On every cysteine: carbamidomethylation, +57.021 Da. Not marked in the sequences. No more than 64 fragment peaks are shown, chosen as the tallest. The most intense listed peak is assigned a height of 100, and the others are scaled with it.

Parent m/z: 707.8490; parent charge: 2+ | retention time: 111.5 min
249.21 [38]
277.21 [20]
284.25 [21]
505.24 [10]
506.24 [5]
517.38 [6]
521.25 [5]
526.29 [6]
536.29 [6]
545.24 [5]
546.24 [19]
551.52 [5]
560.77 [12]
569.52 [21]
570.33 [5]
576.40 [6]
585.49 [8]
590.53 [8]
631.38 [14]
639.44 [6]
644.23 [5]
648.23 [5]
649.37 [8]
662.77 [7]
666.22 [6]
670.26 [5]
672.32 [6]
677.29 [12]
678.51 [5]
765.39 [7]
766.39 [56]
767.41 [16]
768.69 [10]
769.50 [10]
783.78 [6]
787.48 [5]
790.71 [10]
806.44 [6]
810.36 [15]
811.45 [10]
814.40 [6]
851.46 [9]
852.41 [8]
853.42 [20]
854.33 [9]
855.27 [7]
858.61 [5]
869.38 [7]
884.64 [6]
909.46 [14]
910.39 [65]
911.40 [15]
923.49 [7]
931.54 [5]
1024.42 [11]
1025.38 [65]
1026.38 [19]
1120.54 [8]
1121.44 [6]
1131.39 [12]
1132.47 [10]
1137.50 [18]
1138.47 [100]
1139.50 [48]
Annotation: 1138.47 (y10+), 1025.38 (y9+), 910.39 (y8+), 766.39 (y6+), 1139.50 (y10+ isotope), 249.21 (a2+), 284.25 (y2+), 853.42 (y7+), 277.21 (b2+), 546.24 (y4+), 1026.38 (y9+ isotope), 767.41 (y6+ isotope), 911.40 (y8+ isotope), 560.77 (y10-H2O++), 1131.39 (b10+), 505.24 (b4+), 1132.47 (b10+ isotope), 854.33 (y7+ isotope), 1120.54 (y10-H2O+), 649.37 (b6+), 869.38 (b8+), 545.24 (b5-NH3+)
Proposed sequence: YILDGSGYFDVR(+10.01) [very high]
Modified residues: a heavy SILAC label on R12
Mass error: +2.2 ppm
Bonds covered: 7 of 11
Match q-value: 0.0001
Organism: Homo sapiens
Residues the ladder does not order: Y1-I2, G7-Y8, F9-D10, V11-R12

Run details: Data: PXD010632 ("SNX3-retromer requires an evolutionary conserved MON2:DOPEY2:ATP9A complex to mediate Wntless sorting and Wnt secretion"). The sample was taken from Homo sapiens. Sample details: strain: RPE-1; material: cell lysate; extract: GFP nanotrap immunoprecipitation; silac channels: GFP (light), GFP-SNX3 (medium), GFP-SNX12 (heavy). Proteolysis: trypsin. The measurements used LTQ Orbitrap Velos as the mass spectrometer and CID for fragmentation. Low-resolution MS/MS; allow 0.5 m/z on fragment masses.